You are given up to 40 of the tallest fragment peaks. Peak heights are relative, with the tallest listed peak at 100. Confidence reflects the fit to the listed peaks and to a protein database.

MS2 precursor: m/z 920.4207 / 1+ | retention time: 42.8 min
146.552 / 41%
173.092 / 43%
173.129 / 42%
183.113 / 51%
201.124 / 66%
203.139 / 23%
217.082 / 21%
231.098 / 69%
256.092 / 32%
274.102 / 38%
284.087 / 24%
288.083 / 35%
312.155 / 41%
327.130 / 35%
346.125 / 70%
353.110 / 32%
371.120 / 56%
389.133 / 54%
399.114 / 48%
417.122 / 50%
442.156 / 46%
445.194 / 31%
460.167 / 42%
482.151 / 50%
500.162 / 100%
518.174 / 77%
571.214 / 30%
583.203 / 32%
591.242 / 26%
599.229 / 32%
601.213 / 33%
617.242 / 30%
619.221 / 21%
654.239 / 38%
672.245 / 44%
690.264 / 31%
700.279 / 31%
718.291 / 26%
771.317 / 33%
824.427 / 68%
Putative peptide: VTEDGDTAL (confident)
Mods: none | Elemental formula: C37H61N9O18 | Matched intensity: 19% | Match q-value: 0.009
Ions assigned: [(201.124, "b(2)"), (173.129, "a(2)"), (771.317, "b(8)-18"), (599.229, "b(6)-18"), (445.194, "b(4)"), (700.279, "b(7)-18"), (617.242, "b(6)"), (718.291, "b(7)"), (203.139, "y(2)")]

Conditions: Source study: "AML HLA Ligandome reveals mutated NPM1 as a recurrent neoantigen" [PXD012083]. Material from Homo sapiens was analysed. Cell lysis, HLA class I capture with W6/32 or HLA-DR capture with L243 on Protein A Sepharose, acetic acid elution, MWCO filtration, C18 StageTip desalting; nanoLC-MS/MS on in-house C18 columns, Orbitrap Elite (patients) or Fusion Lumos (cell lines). Experimental condition: clinical group: acute myeloid leukemia; extract: HLA-bound peptides (immunoprecipitation). The analysis was done without digesting the sample with a protease. The technique used to fragment the peptides was HCD.